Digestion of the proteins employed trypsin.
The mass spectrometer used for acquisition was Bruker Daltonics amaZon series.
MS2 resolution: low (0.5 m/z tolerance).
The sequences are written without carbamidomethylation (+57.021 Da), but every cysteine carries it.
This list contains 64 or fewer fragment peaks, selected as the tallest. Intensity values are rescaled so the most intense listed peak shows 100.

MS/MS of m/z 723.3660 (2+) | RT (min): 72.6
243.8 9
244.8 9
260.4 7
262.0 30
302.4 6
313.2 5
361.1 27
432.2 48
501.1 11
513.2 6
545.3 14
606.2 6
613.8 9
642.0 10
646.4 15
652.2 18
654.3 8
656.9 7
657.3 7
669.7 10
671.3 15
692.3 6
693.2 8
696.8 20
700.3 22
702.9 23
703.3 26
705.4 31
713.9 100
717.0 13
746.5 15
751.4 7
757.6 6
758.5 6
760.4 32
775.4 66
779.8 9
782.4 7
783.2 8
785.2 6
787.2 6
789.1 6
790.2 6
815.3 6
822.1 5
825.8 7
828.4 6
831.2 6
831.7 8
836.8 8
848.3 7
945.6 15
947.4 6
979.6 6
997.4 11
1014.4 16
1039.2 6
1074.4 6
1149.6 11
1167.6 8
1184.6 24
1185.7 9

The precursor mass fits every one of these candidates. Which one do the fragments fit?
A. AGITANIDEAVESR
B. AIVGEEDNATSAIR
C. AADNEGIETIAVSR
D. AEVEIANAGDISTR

C = AADNEGIETIAVSR. Matching the b and y ions to the spectrum gives 2 for A, 2 for B, 13 for C and 1 for D.

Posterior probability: 99%
Matched peaks:
y2 +SR	262.0
y3 +V	361.1
y4 +A	432.2
y5 +I	545.3
y6 +T	646.4
y7 +E	775.4
y9 +GI	945.6
y10 +E	1074.4
y12²⁺ +DN	652.2
b5	501.1
b7 +GI	671.3
b10 +ETI	1014.4
b12 +AV	1184.6
b7-NH3	654.3
b8-H2O	782.4
b8-NH3	783.2
b10-NH3	997.4
b12-NH3	1167.6
precursor-H2O²⁺	713.9
b12 13C	1185.7